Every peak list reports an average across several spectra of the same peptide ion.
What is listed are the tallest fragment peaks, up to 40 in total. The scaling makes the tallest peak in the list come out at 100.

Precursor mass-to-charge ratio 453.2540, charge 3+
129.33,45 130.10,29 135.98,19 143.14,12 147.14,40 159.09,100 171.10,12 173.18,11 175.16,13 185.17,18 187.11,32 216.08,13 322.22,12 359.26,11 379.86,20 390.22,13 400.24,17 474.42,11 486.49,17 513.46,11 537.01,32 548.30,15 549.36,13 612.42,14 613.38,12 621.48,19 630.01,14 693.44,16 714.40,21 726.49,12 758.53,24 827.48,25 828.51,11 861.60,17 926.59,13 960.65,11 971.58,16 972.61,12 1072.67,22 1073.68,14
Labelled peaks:
147.14  y1 +K
474.42  y4 +DLV
621.48  y5 +F
758.53  y6 +H
379.86  y6^2
971.58  y9 +GGV
486.49  y9^2
1072.67  y10 +T
537.01  y10^2
630.01  y12^2 +SV
187.11  b2 +VS
159.09  a2
359.26  y3 or a4
972.61  y9 M+1
1073.68  y10 M+1
Best hit: VSVTGGVHFDLVK
P(correct): 99%
Elemental formula: C62H100N16O18 | Calculated mass: 1356.7402 Da | Matched intensity: 49% | Backbone bonds with an ion: 8 of 12

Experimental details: The sample was taken from Zea mays. Dissociation method: HCD. Fragment masses are of low resolution, good to about 0.5 m/z.